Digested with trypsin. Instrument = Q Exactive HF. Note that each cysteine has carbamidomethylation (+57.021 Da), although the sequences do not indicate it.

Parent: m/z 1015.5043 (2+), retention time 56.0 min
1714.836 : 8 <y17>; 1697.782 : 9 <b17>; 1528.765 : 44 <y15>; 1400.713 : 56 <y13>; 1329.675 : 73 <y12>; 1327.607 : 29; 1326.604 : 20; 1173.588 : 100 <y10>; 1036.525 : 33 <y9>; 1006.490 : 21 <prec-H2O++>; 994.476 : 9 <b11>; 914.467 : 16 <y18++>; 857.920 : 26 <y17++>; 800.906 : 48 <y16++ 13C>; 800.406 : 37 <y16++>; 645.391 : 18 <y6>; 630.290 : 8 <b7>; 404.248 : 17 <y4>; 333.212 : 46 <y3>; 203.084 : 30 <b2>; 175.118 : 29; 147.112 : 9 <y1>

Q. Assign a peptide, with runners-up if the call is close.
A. AMIDAGAAGVHFEDQLASVK, very high